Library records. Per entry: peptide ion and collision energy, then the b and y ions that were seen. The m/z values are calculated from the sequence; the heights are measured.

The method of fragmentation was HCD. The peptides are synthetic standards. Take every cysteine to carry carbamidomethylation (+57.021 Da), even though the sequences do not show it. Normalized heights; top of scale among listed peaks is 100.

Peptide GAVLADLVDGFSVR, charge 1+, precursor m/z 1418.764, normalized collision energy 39
175.1190 , 28 <y1>; 228.1343 , 24 <b3>; 274.1874 , 5 <y2>; 341.2183 , 9 <b4>; 361.2194 , 4 <y3>;
412.2554 , 4 <b5>; 508.2878 , 3 <y4>; 527.2824 , 9 <b6>; 565.3093 , 100 <y5>; 640.3665 , 4 <b7>;
680.3362 , 3 <y6>; 779.4046 , 2 <y7>; 892.4887 , 30 <y8>; 1007.5156 , 2 <y9>

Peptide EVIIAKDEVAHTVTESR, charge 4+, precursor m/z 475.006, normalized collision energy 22
229.1183 , 14 <b2>; 262.1510 , 4 <y2>; 342.2024 , 1 <b3>; 391.1936 , 2 <y3>; 415.2118 , 2 <y7^2>;
450.7303 , 5 <y8^2>; 457.9003 , 19 <y12^3>; 481.5793 , 95 <y13^3>; 492.2412 , 5 <y4>; 500.2645 , 4 <y9^2>;
519.2740 , 100 <y14^3>; 556.9687 , 65 <y15^3>; 564.7858 , 3 <y10^2>; 589.9915 , 2 <y16^3>; 591.3097 , 4 <y5>;
622.2993 , 10 <y11^2>; 686.3468 , 3 <y12^2>; 692.3574 , 4 <y6>; 721.8654 , 5 <y13^2>

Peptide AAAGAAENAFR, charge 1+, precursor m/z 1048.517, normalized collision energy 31
175.1190 , 62 <y1>; 271.1401 , 18 <b4>; 342.1772 , 39 <b5>; 393.2245 , 22 <y3>; 413.2143 , 18 <b6>;
507.2674 , 100 <y4>; 542.2569 , 17 <b7>; 656.2998 , 19 <b8>; 727.3369 , 50 <b9>; 835.4057 , 18 <y8>

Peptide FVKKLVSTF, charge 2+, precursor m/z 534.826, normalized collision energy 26
166.0863 , 35 <y1>; 247.1441 , 44 <b2>; 267.1339 , 40 <y2>; 354.1660 , 18 <y3>; 358.2469 , 2 <b6^2>;
375.2391 , 3 <b3>; 401.7629 , 2 <b7^2>; 411.7578 , 27 <y7^2>; 452.2867 , 38 <b8^2>; 453.2344 , 2 <y4>;
461.2920 , 37 <y8^2>; 503.3340 , 5 <b4>; 566.3184 , 3 <y5>; 616.4181 , 13 <b5>; 694.4134 , 23 <y6>;
715.4865 , 44 <b6>; 802.5186 , 22 <b7>; 822.5084 , 100 <y7>; 903.5662 , 18 <b8>; 921.5768 , 9 <y8>

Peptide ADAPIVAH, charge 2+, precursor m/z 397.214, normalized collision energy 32
156.0768 , 100 <y1>; 187.0713 , 83 <b2>; 220.1368 , 1 <y4^2>; 227.1139 , 83 <y2>; 258.1085 , 6 <b3>;
268.6632 , 86 <y5^2>; 304.1818 , 2 <y6^2>; 326.1823 , 56 <y3>; 355.1612 , 1 <b4>; 439.2664 , 41 <y4>;
536.3191 , 41 <y5>; 567.3137 , 1 <b6>; 607.3562 , 9 <y6>; 722.3832 , 3 <y7>